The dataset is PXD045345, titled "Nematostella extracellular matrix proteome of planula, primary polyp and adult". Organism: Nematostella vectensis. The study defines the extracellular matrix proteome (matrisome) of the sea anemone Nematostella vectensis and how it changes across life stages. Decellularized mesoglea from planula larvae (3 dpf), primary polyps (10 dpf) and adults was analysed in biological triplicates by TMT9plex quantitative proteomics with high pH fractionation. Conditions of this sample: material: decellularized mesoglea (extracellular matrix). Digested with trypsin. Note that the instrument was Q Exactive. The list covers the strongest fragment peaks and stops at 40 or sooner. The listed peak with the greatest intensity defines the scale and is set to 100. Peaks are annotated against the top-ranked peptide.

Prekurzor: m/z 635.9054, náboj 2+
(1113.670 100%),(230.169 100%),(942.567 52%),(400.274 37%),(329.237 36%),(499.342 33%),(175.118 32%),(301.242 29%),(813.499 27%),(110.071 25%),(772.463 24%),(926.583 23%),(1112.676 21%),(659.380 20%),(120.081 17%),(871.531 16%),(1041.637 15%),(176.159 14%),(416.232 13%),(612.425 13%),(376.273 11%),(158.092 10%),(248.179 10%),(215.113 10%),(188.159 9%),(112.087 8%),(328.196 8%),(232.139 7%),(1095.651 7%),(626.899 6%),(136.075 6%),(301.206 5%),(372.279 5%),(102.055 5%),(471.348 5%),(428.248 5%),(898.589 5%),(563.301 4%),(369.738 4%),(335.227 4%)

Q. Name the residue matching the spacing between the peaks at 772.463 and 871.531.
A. The spacing comes out at 99.068. That corresponds to valine (V), residue mass 99.068.

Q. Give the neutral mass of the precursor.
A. That works out to 1269.796 Da: (m/z − 1.00728) × 2.

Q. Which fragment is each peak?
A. y1 175.118 | y2 232.139 | y7 659.380 | y8 772.463 | y9 871.531 | y10 942.567 | b1 329.237 | b2 400.274 | b3 499.342 | b4 612.425 | b7 813.499 | b8 926.583 | y1-NH3 158.092 | y2-NH3 215.113 | y3-NH3 328.196 | a1 301.242 | a2 372.279 | a3 471.348 | a8 898.589 | prec-H2O^2 626.899 | immonium R-NH3 112.087 | tag ion 230.169

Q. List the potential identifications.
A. (+229.16)-VAVIGSGLIGR (0.99)

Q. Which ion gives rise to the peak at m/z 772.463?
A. m/z 772.463 is due to y8, that is, the last 8 residues (IGSGLIGR), charge 1+.

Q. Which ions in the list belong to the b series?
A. b1, b2, b3, b4, b7 and b8.

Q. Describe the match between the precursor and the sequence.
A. The calculated m/z is 635.9059, so the error is -0.7 ppm.

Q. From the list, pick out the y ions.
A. y1, y2, y7, y8, y9 and y10.